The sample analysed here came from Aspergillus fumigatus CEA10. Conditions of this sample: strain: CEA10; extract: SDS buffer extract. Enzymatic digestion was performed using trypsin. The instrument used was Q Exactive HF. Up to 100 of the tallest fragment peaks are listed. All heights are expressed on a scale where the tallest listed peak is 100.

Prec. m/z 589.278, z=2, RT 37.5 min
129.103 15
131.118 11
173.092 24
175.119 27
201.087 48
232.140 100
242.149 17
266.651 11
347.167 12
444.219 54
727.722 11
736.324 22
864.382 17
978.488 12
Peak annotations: y1 +R 175.119 | y2 +G 232.140 | y3 +N(deam) 347.167 | y4 +P 444.219 | y6 +YE 736.324 | y7 +Q 864.382 | b2 +AE 201.087 | a2 173.092 | int. IQ 242.149
First choice: AEIQYEPN(deam)GR
Confidence: 99%
Alternative assignments: none
Modified residues: deamidation on N8
Molecular formula: C50H76N14O19
Bond coverage: 7 of 9
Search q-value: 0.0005
Protein match: Uncharacterized protein (KXV57_000219, A0A229XEN1)
Taxon: Aspergillus fumigatus
Order not shown by the fragments: A1-E2, Y5-E6